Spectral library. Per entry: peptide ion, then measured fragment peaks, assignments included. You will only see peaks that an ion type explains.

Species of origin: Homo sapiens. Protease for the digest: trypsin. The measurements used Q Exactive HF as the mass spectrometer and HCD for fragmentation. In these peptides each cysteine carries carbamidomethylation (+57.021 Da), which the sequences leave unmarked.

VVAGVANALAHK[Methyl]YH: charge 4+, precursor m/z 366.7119
> (110.072,100) = immonium H
> (143.118,36) = VA-CO internal
> (156.078,68) = y1
> (157.135,22) = AL-CO internal
> (158.094,23) = AN-CO internal
> (171.115,13) = VA internal
> (171.150,76) = a2
> (185.130,15) = AL internal
> (186.088,51) = AN internal
> (199.145,45) = b2
> (209.104,19) = AH internal
> (228.136,57) = VAG internal
> (257.124,15) = ANA internal
> (280.179,23) = HK[Methyl] internal
> (299.209,29) = a4
> (299.660,35) = y4++
> (319.142,17) = y2
> (327.204,87) = b4
> (335.179,40) = y5++
> (391.720,26) = y6++
> (398.276,21) = a5
> (426.278,14) = b5
> (427.241,30) = y7++
> (461.253,46) = y3
> (475.750,32) = y8-NH3++
> (484.263,29) = y8++
> (511.265,17) = y9-NH3++
> (514.280,14) = AHK[Methyl]Y internal
> (519.778,22) = y9++
> (598.313,52) = y4
> (669.350,75) = y5
> (782.435,20) = y6
Posterior probability: 0.90